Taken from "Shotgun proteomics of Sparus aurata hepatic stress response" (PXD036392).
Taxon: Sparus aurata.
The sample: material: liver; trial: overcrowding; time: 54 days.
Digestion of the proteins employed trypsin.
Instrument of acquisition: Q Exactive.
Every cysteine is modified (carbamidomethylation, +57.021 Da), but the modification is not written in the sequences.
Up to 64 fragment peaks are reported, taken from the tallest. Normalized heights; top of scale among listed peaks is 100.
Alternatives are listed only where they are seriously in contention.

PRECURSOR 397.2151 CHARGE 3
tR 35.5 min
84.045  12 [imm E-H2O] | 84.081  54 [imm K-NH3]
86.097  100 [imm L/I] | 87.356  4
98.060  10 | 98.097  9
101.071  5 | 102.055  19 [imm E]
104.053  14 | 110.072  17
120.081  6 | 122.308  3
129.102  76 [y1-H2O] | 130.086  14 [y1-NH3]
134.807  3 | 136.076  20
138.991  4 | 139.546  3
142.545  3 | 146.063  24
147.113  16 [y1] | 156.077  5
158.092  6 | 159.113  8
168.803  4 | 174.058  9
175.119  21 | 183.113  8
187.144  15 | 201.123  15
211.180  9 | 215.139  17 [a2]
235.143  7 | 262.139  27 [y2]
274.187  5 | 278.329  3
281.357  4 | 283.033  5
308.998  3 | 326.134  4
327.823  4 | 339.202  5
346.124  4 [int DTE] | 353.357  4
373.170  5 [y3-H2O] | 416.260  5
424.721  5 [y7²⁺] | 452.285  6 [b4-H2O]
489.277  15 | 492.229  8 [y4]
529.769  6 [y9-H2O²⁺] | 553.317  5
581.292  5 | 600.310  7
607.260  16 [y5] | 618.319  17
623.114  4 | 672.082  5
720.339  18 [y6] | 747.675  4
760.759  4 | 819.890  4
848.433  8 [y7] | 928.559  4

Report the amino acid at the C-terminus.
Residue: lysine (K).

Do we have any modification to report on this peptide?
None.

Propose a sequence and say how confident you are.
LEVKLDTEDK
Assignment confidence: 0.99

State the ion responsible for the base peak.
m/z 86.097 represents imm L/I, namely the immonium ion of leucine or isoleucine.

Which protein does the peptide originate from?
Elongation factor 2 (A0A1S6JYU2), residues 319 to 328; it is shared, with other genes numbering 1.

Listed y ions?
y1, y2, y4, y5, y6 and y7.

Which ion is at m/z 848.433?
The ion y7 accounts for m/z 848.433: the last 7 residues (KLDTEDK), charge 1+.